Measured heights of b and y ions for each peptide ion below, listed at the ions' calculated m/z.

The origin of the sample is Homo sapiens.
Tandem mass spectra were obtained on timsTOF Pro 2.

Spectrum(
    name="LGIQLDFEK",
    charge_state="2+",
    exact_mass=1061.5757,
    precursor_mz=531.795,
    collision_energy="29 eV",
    peaks=[(423.224, 213, "y3"), (525.340, 175, "b5"), (538.251, 209, "y4"), (651.335, 145, "y5"), (779.393, 999, "y6"), (892.477, 189, "y7"), (916.477, 49, "b8"), (949.499, 567, "y8")]
)

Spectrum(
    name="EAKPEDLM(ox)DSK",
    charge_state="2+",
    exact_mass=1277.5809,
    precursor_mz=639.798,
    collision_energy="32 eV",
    peaks=[(234.145, 585, "y2"), (329.182, 236, "b3"), (496.207, 207, "y4"), (555.277, 390, "b5"), (609.291, 325, "y5"), (670.304, 266, "b6"), (724.318, 248, "y6"), (853.361, 65, "y7"), (950.414, 999, "y8"), (1045.451, 65, "b9"), (1149.546, 148, "y10")]
)

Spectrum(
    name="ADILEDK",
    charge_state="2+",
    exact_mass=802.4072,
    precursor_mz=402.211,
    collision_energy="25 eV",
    peaks=[(262.140, 157, "y2"), (300.155, 170, "b3"), (391.182, 185, "y3"), (413.239, 128, "b4"), (504.266, 580, "y4"), (542.282, 117, "b5"), (617.350, 999, "y5"), (732.377, 461, "y6")]
)

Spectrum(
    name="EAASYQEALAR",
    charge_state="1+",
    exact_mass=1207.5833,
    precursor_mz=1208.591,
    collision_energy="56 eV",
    peaks=[(522.219, 824, "b5"), (559.320, 999, "y5"), (650.278, 789, "b6"), (850.442, 210, "y7"), (937.474, 456, "y8"), (1008.511, 193, "y9"), (1079.548, 368, "y10")]
)

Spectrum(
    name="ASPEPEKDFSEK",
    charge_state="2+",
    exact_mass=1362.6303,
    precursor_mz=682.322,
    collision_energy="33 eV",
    peaks=[(385.172, 245, "b4"), (510.256, 392, "y4"), (625.283, 558, "y5"), (753.378, 353, "y6"), (854.389, 421, "b8"), (882.420, 108, "y7"), (979.473, 833, "y8"), (1088.490, 353, "b10"), (1108.516, 685, "y9"), (1217.532, 999, "b11")]
)

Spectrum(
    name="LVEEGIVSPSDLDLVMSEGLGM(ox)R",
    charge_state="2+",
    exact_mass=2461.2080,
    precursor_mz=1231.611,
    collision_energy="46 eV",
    peaks=[(379.176, 350, "y3"), (492.260, 284, "y4"), (528.266, 182, "b5"), (549.281, 73, "y5"), (641.350, 438, "b6"), (740.419, 999, "b7"), (765.356, 408, "y7"), (827.451, 350, "b8"), (896.396, 518, "y8"), (1011.536, 306, "b10")]
)

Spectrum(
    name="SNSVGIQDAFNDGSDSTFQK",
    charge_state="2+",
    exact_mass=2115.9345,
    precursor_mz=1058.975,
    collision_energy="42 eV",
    peaks=[(275.171, 999, "y2"), (289.114, 154, "b3"), (422.240, 768, "y3"), (445.204, 569, "b5"), (558.288, 753, "b6"), (610.320, 645, "y5"), (801.374, 738, "b8"), (812.378, 353, "y7"), (869.400, 784, "y8"), (872.411, 599, "b9"), (984.427, 323, "y9"), (1019.479, 307, "b10"), (1098.470, 584, "y10"), (1133.522, 200, "b11"), (1245.538, 584, "y11"), (1431.602, 692, "y13"), (1559.661, 799, "y14")]
)

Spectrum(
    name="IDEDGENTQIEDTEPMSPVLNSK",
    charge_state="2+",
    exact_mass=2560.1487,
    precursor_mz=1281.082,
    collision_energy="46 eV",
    peaks=[(348.188, 999, "y3"), (461.272, 823, "y4"), (473.188, 823, "b4"), (657.393, 621, "y6"), (744.425, 486, "y7"), (773.295, 554, "b7"), (874.342, 310, "b8"), (972.518, 823, "y9"), (1002.401, 135, "b9"), (1317.635, 932, "y12"), (1446.678, 985, "y13")]
)

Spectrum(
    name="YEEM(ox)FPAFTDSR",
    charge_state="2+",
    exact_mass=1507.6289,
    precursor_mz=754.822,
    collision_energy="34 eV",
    peaks=[(293.113, 322, "b2"), (377.178, 436, "y3"), (422.156, 386, "b3"), (478.226, 594, "y4"), (569.191, 531, "b4"), (625.294, 133, "y5"), (696.331, 430, "y6"), (716.260, 297, "b5"), (793.384, 999, "y7"), (813.312, 449, "b6"), (884.349, 145, "b7"), (940.452, 329, "y8"), (1031.418, 411, "b8"), (1087.488, 291, "y9"), (1216.530, 183, "y10"), (1247.493, 449, "b10"), (1345.573, 126, "y11")]
)

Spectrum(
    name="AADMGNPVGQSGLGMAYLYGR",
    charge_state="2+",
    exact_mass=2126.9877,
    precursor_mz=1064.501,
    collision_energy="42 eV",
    peaks=[(232.140, 291, "y2"), (258.108, 490, "b3"), (395.204, 321, "y3"), (446.170, 327, "b5"), (508.288, 260, "y4"), (560.213, 999, "b6"), (657.266, 73, "b7"), (671.351, 363, "y5"), (742.388, 533, "y6"), (756.334, 291, "b8"), (813.356, 472, "b9"), (873.429, 127, "y7"), (930.450, 230, "y8"), (941.415, 442, "b10"), (1028.447, 224, "b11"), (1043.534, 61, "y9"), (1085.468, 303, "b12"), (1100.556, 357, "y10"), (1187.588, 224, "y11"), (1198.552, 460, "b13"), (1315.646, 339, "y12"), (1372.668, 67, "y13"), (1457.651, 61, "b16")]
)

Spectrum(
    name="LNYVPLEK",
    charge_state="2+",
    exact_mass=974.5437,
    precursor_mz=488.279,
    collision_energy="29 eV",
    peaks=[(228.134, 127, "b2"), (276.155, 192, "y2"), (389.239, 395, "y3"), (391.198, 158, "b3"), (486.292, 999, "y4"), (490.266, 67, "b4"), (585.361, 316, "y5"), (587.319, 146, "b5"), (700.403, 151, "b6"), (748.424, 462, "y6"), (862.467, 393, "y7")]
)

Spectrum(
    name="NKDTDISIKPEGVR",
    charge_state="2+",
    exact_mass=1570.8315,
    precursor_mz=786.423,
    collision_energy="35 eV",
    peaks=[(574.247, 590, "b5"), (687.331, 344, "b6"), (885.515, 475, "y8"), (887.447, 590, "b8"), (1113.626, 590, "y10"), (1214.674, 999, "y11")]
)